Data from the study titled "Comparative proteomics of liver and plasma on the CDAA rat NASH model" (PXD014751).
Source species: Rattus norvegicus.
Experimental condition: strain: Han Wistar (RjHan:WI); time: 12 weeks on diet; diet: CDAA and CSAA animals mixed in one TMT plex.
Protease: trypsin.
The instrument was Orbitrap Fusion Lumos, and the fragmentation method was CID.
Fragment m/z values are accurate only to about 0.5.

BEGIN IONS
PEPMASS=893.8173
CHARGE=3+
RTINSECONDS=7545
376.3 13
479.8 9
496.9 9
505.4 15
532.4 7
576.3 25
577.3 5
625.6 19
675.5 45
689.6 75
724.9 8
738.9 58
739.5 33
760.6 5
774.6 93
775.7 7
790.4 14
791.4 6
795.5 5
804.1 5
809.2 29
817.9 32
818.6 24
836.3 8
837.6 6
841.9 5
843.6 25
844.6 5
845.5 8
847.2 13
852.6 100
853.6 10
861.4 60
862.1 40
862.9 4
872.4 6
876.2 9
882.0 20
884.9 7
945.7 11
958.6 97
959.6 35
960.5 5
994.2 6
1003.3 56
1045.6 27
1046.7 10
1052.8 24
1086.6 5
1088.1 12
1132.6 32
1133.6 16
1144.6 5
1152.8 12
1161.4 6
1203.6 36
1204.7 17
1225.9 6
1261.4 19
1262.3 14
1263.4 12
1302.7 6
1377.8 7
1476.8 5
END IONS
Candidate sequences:
1) (+229.16)-EFK(+229.16)EAGEQVASSPADVAEK(+229.16) (confident)
Mods: a TMT 6/10/11-plex tag on the N-terminus, a TMT 6/10/11-plex tag on K3 and a TMT 6/10/11-plex tag on K19; Precursor error: -2.6 ppm; Share of listed intensity explained: 77%; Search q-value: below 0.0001; Protein match: 3-hydroxyisobutyrate dehydrogenase, mitochondrial (Hibadh, P29266); Position in protein: 76-94; Protein's organism: Rattus norvegicus; Neutral mass: 2678.430 Da; Residues whose order the peaks leave open: F2-E4, G6-E7, P13-A14
Marked peaks: 376.3 -> y1; 505.4 -> y2; 576.3 -> y3; 675.5 -> y4; 790.4 -> y5; 958.6 -> y7; 479.8 -> y7^2; 1045.6 -> y8; 1132.6 -> y9; 1203.6 -> y10; 1302.7 -> y11; 1161.4 -> y18^2; 496.9 -> b4^2; 532.4 -> b5^2; 625.6 -> b7^2; 1377.8 -> b8; 689.6 -> b8^2; 1476.8 -> b9; 738.9 -> b9^2; 817.9 -> b11^2; 945.7 -> b14^2; 1003.3 -> b15^2; 1052.8 -> b16^2; 1152.8 -> b18^2; 845.5 -> b3-H2O; 852.6 -> b12-H2O^2; 994.2 -> b15-H2O^2; 774.6 -> b10^2 or y18^3; 809.2 -> y14^2 or b11-H2O^2; 861.4 -> y6 or b12^2; 1088.1 -> b17^2 or y17^2; 577.3 -> y3 13C; 791.4 -> y5 13C; 959.6 -> y7 13C; 1046.7 -> y8 13C; 1133.6 -> y9 13C; 1204.7 -> y10 13C